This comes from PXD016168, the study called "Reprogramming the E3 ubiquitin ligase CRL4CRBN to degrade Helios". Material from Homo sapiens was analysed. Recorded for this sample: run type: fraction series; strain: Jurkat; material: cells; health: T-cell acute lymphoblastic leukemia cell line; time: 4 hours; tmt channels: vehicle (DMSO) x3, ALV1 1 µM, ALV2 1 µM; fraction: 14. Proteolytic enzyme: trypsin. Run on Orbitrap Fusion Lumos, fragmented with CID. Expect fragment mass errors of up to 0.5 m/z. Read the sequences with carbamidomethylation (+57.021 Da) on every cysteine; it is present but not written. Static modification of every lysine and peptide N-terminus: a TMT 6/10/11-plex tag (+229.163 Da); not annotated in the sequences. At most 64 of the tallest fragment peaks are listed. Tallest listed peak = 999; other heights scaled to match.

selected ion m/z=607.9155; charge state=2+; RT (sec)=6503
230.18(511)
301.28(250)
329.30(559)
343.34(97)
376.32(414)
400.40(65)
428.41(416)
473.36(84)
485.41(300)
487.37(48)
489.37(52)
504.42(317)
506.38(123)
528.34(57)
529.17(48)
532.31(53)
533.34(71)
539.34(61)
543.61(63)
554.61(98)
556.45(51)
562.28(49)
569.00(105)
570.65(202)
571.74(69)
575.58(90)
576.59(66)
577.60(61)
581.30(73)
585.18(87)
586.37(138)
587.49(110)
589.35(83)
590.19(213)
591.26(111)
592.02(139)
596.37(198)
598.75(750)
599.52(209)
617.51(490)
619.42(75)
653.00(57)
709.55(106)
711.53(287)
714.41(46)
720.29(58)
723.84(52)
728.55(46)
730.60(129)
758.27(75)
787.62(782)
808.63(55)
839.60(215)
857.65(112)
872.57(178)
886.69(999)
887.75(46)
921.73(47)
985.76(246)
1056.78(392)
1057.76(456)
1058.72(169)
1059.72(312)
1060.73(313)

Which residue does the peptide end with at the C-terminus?
Lysine, written K.

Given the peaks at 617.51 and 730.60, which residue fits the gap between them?
For a gap of 113.09, the match is leucine or isoleucine (L/I), with residue mass 113.08.

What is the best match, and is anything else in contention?
VVGILQK
Conf.: 0.99

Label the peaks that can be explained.
301.28 [a1] | 329.30 [b1] | 376.32 [y1] | 400.40 [a2] | 428.41 [b2] | 485.41 [b3] | 487.37 [y2-NH3] | 504.42 [y2] | 598.75 [precursor-H2O(2+)] | 617.51 [y3] | 711.53 [b5] | 730.60 [y4] | 787.62 [y5] | 839.60 [b6] | 886.69 [y6] | 887.75 [y6 isotope]

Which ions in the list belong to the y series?
y1, y2, y3, y4, y5 and y6.

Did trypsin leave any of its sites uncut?
No.

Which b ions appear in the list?
b1, b2, b3, b5 and b6.